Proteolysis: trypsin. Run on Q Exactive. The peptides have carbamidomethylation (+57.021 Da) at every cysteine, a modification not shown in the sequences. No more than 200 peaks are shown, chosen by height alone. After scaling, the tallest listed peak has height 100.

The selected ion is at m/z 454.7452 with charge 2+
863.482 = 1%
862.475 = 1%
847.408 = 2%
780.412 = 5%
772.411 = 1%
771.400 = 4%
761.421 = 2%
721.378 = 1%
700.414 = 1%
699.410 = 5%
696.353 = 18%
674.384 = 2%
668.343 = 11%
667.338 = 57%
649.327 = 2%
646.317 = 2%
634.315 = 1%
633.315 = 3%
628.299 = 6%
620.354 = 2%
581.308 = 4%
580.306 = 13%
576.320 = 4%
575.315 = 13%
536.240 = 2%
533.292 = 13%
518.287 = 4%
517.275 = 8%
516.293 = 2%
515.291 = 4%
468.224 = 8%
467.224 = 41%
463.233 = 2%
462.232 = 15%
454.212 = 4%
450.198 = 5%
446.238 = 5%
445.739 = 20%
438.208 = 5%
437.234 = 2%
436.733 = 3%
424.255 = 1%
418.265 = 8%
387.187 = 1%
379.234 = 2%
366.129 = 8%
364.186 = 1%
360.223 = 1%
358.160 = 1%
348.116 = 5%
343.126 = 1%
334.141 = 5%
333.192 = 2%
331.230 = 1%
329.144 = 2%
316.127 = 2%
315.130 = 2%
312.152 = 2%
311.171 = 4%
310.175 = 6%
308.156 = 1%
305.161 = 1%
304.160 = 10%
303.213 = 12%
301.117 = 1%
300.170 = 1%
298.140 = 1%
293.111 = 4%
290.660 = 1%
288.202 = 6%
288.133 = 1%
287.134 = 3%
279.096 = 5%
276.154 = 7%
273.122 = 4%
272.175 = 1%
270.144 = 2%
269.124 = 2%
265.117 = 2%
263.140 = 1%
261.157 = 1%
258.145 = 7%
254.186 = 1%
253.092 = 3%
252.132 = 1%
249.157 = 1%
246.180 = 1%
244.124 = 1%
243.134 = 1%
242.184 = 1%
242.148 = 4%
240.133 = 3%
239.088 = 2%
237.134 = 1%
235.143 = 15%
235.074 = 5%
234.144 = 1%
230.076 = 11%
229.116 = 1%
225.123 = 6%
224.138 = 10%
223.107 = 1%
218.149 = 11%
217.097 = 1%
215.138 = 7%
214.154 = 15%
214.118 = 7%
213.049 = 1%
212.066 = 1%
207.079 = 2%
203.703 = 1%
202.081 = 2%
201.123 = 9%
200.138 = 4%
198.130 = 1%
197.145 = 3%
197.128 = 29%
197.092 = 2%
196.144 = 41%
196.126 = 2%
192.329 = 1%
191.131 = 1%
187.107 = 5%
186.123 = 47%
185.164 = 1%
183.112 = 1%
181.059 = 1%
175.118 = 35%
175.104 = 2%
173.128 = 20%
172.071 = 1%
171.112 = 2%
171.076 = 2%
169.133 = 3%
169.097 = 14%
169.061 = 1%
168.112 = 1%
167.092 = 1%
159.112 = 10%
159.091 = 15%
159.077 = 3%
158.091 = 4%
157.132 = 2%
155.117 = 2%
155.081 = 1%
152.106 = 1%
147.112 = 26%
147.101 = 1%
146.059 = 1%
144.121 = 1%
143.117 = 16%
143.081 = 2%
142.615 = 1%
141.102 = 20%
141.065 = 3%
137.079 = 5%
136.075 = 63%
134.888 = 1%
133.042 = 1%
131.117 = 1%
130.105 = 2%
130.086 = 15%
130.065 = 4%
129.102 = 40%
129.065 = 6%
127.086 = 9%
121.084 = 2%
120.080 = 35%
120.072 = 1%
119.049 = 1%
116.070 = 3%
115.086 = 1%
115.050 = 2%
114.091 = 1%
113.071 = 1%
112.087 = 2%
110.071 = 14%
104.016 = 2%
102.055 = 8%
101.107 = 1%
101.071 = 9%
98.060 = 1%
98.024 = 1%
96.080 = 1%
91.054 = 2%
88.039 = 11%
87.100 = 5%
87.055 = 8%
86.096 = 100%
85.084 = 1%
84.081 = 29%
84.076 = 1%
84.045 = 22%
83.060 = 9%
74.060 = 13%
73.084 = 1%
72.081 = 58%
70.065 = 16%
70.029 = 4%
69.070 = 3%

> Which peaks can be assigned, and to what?
175.118 y1+ +R
304.160 y2+ +E
467.224 y3+ +Y
580.306 y4+ +L
290.660 y4++
667.338 y5+ +S
242.148 b2+ +QL
158.091 y1-NH3+
287.134 y2-NH3+
450.198 y3-NH3+
649.327 y5-H2O+
224.138 b2-H2O+
225.123 b2-NH3+
311.171 b3-H2O+
312.152 b3-NH3+
424.255 b4-H2O+
101.071 a1+
214.154 a2+
445.739 parent-H2O++
364.186 internal SLY
84.045 imm E-H2O
86.096 imm L/I
102.055 imm E
112.087 imm R-NH3
136.075 imm Y
87.100 imm L/I isotope
137.079 imm Y isotope
305.161 y2+ isotope
446.238 parent-H2O++ isotope
468.224 y3+ isotope
581.308 y4+ isotope
668.343 y5+ isotope

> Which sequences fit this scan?
QLSLYER, very strong

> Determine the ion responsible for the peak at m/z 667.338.
m/z 667.338 corresponds to y5+, i.e. the last 5 residues (SLYER), charge 1+.

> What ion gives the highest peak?
Identity of m/z 86.096: imm L/I - the immonium ion of leucine or isoleucine.

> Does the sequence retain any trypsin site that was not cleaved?
Missed cleavages: none.